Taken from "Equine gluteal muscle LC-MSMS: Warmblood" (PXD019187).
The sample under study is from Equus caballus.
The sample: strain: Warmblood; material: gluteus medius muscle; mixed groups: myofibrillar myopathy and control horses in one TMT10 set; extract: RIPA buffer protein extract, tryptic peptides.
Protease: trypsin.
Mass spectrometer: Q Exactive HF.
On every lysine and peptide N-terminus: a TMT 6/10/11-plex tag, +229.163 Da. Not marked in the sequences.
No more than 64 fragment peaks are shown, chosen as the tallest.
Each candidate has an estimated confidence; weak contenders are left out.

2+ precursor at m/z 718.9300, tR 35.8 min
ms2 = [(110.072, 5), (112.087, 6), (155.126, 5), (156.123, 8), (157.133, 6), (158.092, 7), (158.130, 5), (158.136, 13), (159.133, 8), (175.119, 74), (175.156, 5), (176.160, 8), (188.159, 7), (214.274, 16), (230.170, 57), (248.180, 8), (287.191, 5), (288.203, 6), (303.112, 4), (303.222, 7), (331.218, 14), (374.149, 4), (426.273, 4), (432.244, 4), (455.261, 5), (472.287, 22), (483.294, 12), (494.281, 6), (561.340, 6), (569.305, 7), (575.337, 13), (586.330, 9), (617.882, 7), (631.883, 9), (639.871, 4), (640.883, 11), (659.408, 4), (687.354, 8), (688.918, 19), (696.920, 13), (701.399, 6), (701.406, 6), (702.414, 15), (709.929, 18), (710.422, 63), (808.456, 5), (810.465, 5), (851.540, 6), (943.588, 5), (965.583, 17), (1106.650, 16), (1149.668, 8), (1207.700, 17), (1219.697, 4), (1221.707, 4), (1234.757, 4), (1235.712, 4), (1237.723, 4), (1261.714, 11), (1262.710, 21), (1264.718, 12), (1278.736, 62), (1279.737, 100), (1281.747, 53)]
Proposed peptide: TYKNPSLR (0.99)
Theoretical neutral mass: 1435.8553 Da
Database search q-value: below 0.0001
Protein match: RNA-binding protein 24 (CAP2, A0A5F5PW32)
Residues: 402-409
Organism: Equus caballus
Order not shown by the fragments: P5-S6
Annotated peaks: Imm-R-NH3 (112.09) | y1-NH3+ (158.09) | y1+ (175.12) | whole tag (230.17) | y2+ (288.20) | a1+ (303.22) | b1+ (331.22) | y4-NH3+ (455.26) | y4+ (472.29) | b4++ (483.29) | b2+ (494.28) | y5-NH3+ (569.31) | b6++ (575.34) | y5+ (586.33) | b7++ (631.88) | parent-H2O++ (709.93) | parent-NH3++ (710.42) | b3+ (851.54) | y6+ (943.59) | b4+ (965.58) | y7+ (1106.65) | b6+ (1149.67)